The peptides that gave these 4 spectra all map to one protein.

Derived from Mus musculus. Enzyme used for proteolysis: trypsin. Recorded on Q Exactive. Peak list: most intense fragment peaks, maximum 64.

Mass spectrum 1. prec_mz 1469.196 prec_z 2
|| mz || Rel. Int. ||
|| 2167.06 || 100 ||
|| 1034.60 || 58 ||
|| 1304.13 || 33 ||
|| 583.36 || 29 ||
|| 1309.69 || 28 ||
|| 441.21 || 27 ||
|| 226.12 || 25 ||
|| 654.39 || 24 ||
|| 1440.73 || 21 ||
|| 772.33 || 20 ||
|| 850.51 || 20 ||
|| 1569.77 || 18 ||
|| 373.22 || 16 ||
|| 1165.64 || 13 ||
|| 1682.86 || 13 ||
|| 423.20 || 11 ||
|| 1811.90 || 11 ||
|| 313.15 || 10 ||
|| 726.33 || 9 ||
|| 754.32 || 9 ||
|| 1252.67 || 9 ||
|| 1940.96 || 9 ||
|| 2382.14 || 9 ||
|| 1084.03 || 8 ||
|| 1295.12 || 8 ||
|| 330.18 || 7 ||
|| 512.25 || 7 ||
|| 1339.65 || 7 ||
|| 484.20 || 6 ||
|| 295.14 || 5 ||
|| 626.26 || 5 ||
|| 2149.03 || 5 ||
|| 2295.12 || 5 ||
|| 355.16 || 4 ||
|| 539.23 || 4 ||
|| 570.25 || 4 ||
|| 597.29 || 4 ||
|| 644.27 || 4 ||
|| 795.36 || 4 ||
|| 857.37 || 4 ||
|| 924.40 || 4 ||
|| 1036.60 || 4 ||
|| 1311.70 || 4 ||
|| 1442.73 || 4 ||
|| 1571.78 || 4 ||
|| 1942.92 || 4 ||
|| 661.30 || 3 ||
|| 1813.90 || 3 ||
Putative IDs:
- EMAPQSQPQEELEMGSMPSPVAPLPTR: 0.99
Identified fragments: 373.22 [y3]; 583.36 [y5]; 654.39 [y6]; 850.51 [y8]; 1034.60 [y10]; 1165.64 [y11]; 1252.67 [y12]; 1309.69 [y13]; 1440.73 [y14]; 1569.77 [y15]; 1682.86 [y16]; 1811.90 [y17]; 1940.96 [y18]; 644.27 [b6]; 772.33 [b7]; 2149.03 [y20-17]; 1295.12 [y24-17(2+)]; 539.23 [b5-18]; 626.26 [b6-18]; 754.32 [b7-18]; 226.12 [int PQ]; 295.14 [int PQS-18]; 313.15 [int PQS]; 355.16 [int PQE]; 441.21 [int PQSQ]; 484.20 [int PQEE]; 597.29 [int PQEEL]; 726.33 [int PQEELE]

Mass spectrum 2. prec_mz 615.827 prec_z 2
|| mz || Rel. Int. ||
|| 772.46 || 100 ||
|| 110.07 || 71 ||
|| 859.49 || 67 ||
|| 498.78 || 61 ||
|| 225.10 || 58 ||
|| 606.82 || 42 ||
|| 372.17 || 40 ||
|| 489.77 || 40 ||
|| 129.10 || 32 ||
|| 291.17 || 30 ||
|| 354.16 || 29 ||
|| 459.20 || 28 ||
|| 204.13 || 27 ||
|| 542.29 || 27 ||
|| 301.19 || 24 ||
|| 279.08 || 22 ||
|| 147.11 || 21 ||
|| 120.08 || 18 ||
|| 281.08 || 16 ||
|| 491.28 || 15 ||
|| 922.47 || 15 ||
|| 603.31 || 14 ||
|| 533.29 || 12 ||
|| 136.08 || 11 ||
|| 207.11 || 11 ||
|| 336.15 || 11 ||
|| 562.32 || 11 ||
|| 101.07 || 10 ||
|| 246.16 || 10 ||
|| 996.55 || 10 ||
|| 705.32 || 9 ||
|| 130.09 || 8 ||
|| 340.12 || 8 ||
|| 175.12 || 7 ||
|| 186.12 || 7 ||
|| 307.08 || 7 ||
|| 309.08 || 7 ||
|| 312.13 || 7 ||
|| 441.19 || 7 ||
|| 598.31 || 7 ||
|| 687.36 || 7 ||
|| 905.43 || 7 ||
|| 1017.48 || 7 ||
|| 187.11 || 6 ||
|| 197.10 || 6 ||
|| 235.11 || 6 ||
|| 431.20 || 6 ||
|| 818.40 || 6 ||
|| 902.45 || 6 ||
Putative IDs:
- FSHSPLASLSGK: 0.99
Identified fragments: 147.11 [y1]; 204.13 [y2]; 291.17 [y3]; 491.28 [y5]; 562.32 [y6]; 772.46 [y8]; 859.49 [y9]; 996.55 [y10]; 498.78 [y10(2+)]; 542.29 [y11(2+)]; 235.11 [b2]; 372.17 [b3]; 459.20 [b4]; 129.10 [y1-18]; 130.09 [y1-17]; 186.12 [y2-18]; 187.11 [y2-17]; 489.77 [y10-18(2+)]; 533.29 [y11-18(2+)]; 354.16 [b3-18]; 441.19 [b4-18]; 207.11 [a2]; 431.20 [a4]; 606.82 [p-18(2+)]; 197.10 [int SH-28]; 225.10 [int SH]; 312.13 [int SHS]; 110.07 [imm. H]; 120.08 [imm. F]

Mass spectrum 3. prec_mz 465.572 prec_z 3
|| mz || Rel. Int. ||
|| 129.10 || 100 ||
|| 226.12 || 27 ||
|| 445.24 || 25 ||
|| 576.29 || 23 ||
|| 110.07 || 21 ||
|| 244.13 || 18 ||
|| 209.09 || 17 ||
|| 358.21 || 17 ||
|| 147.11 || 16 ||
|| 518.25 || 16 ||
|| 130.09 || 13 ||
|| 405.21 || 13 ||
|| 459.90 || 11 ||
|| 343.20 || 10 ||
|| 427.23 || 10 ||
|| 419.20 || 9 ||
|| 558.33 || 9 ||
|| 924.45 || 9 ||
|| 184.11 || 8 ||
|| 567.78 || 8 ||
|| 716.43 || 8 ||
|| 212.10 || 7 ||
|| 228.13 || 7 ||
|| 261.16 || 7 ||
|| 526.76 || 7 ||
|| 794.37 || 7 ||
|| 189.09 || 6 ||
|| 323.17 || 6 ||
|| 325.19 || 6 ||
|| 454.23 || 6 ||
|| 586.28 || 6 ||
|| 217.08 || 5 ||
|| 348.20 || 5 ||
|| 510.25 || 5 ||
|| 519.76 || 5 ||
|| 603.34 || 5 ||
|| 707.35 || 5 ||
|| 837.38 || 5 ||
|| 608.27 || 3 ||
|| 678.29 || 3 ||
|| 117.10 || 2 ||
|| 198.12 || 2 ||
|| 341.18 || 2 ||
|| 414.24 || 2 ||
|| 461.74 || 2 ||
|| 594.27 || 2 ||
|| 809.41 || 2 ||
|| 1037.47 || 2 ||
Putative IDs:
- DKVQDNHLSPNK: 0.99
Identified fragments: 147.11 [y1]; 261.16 [y2]; 358.21 [y3]; 445.24 [y4]; 558.33 [y5]; 348.20 [y6(2+)]; 809.41 [y7]; 924.45 [y8]; 526.76 [y9(2+)]; 576.29 [y10(2+)]; 244.13 [b2]; 343.20 [b3]; 586.28 [b5]; 837.38 [b7]; 419.20 [b7(2+)]; 567.78 [b10(2+)]; 129.10 [y1-18]; 130.09 [y1-17]; 341.18 [y3-17]; 427.23 [y4-18]; 518.25 [y9-17(2+)]; 226.12 [b2-18]; 325.19 [b3-18]; 454.23 [b4-17]; 510.25 [b9-18(2+)]; 459.90 [p-17(3+)]; 184.11 [int PN-28]; 212.10 [int PN]; 228.13 [int VQ]; 110.07 [imm. H]

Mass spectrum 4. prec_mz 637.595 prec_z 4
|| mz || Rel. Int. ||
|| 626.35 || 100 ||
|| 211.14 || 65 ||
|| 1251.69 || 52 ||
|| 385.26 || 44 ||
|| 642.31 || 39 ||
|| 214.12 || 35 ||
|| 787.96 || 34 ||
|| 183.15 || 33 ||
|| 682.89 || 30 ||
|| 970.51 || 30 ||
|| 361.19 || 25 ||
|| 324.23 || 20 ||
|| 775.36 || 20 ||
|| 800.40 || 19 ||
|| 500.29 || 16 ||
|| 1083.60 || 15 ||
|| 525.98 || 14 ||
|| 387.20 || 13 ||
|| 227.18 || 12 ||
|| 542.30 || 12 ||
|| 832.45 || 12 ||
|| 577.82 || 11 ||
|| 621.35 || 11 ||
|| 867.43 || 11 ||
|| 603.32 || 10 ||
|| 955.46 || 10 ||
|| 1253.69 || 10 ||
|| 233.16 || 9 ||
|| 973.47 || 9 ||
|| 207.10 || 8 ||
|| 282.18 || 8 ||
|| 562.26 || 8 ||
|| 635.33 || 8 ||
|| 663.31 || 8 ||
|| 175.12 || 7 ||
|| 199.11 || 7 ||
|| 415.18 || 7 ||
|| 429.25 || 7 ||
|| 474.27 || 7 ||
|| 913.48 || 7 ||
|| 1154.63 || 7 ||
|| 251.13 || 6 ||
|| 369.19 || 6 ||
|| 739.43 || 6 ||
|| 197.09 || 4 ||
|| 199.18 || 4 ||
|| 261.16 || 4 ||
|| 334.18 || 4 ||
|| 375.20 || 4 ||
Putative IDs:
- VNFLEGDPTPLLPALGLYHDPLR: 0.99
Identified fragments: 175.12 [y1]; 385.26 [y3]; 500.29 [y4]; 800.40 [y6]; 913.48 [y7]; 970.51 [y8]; 1083.60 [y9]; 542.30 [y9(2+)]; 1154.63 [y10]; 577.82 [y10(2+)]; 1251.69 [y11]; 626.35 [y11(2+)]; 682.89 [y12(2+)]; 739.43 [y13(2+)]; 787.96 [y14(2+)]; 214.12 [b2]; 361.19 [b3]; 474.27 [b4]; 603.32 [b5]; 775.36 [b7]; 973.47 [b9]; 197.09 [b2-17]; 642.31 [b6-18]; 955.46 [b9-18]; 183.15 [int PL-28]; 199.11 [int PT]; 199.18 [int LL-28]; 211.14 [int PL]; 227.18 [int LL]; 233.16 [int FL-28]; 261.16 [int FL]; 282.18 [int LPA]; 324.23 [int PLL]; 375.20 [int NFL]; 415.18 [int LEGD]

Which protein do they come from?
Potassium voltage-gated channel subfamily B member 1 (Kcnb1, Q03717).

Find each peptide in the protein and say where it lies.
DKVQDNHLSPNK (476-487), EMAPQSQPQEELEMGSMPSPVAPLPTR (549-575), FSHSPLASLSGK (604-615), VNFLEGDPTPLLPALGLYHDPLR (673-695).

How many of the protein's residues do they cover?
74 of 857 residues covered (9%).